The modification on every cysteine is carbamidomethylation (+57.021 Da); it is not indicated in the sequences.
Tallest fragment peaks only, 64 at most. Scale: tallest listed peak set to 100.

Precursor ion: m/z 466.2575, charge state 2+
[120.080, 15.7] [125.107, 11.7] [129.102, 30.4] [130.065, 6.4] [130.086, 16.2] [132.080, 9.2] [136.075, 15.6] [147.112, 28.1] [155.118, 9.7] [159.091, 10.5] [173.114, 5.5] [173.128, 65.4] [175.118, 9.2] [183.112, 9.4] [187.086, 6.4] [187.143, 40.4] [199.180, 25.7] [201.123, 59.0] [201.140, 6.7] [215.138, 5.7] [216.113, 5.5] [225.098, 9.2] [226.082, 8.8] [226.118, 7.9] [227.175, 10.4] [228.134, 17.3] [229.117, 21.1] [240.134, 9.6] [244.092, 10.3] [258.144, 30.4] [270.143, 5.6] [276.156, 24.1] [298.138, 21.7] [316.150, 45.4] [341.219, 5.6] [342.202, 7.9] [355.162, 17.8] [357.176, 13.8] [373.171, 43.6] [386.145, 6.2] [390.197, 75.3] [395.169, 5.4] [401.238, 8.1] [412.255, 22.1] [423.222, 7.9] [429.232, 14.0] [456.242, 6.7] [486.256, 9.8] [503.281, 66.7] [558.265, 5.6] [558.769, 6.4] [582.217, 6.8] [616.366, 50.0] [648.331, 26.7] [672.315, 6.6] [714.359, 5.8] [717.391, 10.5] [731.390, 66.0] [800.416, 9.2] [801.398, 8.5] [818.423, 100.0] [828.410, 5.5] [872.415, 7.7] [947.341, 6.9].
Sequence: LSDILNEK, confident, 99%
PTMs: none; Elemental formula: C40H70N10O15; Protein match: Fanconi anemia group I protein (FANCI, Q9NVI1); Location: 781-788; Organism: Homo sapiens; Precursor neutral mass: 930.500 Da
Fragment annotation:
- 147.112: y1
- 276.156: y2
- 390.197: y3
- 503.281: y4
- 616.366: y5
- 731.390: y6
- 818.423: y7
- 201.123: b2
- 316.150: b3
- 429.232: b4
- 129.102: y1-H2O
- 130.086: y1-NH3
- 258.144: y2-H2O
- 373.171: y3-NH3
- 486.256: y4-NH3
- 714.359: y6-NH3
- 800.416: y7-H2O
- 801.398: y7-NH3
- 183.112: b2-H2O
- 298.138: b3-H2O
- 173.128: a2
- 401.238: a4
- 199.180: internal-IL-CO
- 226.082: internal-NE-H2O
- 227.175: internal-IL
- 228.134: internal-LN
- 229.117: internal-DI
- 244.092: internal-NE
- 341.219: internal-ILN
- 342.202: internal-DIL
- 357.176: internal-LNE
- 456.242: internal-DILN

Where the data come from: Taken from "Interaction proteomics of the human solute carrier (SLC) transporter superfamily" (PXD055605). The origin of the sample is Homo sapiens. Conditions of this sample: strain: HEK 293 Jump In T-REx; material: cells; genotype: overexpression of strep-HA-tagged SLC15A3; treatment: doxycycline induction; dose: 1 µg/mL doxycycline; time: 24 h induction; medium: high-glucose DMEM with 10% FBS; extract: StrepTactin affinity purification. Proteins were cut into peptides with trypsin. Peptides were fragmented with HCD and the spectra were recorded on Q Exactive.